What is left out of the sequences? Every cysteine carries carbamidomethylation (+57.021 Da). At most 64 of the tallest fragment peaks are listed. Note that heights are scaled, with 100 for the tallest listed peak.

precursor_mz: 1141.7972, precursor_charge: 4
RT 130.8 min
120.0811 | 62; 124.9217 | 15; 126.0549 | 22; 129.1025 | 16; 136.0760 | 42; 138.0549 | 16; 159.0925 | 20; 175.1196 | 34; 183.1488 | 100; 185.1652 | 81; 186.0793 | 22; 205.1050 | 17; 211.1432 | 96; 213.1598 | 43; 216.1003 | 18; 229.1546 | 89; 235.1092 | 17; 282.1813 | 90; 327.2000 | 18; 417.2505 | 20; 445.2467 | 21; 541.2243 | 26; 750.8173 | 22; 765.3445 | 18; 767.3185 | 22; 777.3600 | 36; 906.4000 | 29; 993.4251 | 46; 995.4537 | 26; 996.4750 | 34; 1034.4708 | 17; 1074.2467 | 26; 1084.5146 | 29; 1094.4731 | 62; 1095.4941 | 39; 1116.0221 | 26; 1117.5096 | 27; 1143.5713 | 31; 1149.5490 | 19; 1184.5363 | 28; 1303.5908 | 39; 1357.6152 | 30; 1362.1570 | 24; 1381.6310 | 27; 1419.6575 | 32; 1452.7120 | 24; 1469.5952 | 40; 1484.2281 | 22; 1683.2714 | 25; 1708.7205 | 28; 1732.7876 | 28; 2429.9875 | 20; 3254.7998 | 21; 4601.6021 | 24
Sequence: VLPLAYSQETVSFYEDLKNHYKDILQSCQTSEECELAR, tentative
Observed mass: 4563.160 Da
Ions assigned:
120.0811,Imm-F
136.0760,Imm-Y
175.1196,y1
185.1652,a2
213.1598,b2
282.1813,int PLA
445.2467,int PLAY
777.3600,y6
906.4000,y7
993.4251,y8
1094.4731,y9
1357.6152,y33^3
1362.1570,b23-H2O^2
1469.5952,y12

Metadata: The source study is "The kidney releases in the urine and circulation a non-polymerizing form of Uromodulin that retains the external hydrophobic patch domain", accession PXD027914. This sample is of Homo sapiens origin. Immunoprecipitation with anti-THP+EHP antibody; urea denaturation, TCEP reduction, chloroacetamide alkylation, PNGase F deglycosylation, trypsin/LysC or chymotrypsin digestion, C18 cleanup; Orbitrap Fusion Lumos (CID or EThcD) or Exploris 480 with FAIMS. Recorded for this sample: material: urine; method: Orbitrap Exploris 480, FAIMS 3 compensation voltages, 180 min gradient. The proteins were cleaved with trypsin. The experiment used HCD for fragmentation.